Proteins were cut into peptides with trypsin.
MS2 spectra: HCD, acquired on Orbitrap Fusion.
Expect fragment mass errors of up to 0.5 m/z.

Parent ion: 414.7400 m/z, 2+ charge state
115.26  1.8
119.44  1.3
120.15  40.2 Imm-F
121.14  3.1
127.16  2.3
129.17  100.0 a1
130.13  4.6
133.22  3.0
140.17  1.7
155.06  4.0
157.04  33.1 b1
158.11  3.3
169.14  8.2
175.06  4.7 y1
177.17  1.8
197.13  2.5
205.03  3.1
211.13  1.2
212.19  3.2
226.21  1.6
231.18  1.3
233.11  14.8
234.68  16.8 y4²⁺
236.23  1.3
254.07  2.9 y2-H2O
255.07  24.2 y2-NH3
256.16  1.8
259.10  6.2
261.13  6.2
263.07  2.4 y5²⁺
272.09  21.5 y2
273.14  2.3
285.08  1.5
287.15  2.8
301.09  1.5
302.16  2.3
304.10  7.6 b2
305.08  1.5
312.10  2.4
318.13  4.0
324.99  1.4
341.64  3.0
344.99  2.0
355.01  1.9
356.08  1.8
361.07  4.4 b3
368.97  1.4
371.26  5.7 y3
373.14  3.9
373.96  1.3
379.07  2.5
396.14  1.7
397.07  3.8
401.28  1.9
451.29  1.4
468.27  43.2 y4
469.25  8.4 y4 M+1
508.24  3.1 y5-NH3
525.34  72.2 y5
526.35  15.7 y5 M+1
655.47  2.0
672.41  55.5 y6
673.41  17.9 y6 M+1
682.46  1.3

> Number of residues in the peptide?
A total of 7 residues.

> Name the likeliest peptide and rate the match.
[Carbamyl]-IFGPVPR (0.85) or another sequence or form (0.15)

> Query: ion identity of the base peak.
What appears at m/z 129.17 is a1, namely the first residue (I), charge 1+, minus CO.

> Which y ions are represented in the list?
y1, y2, y3, y4, y5 and y6.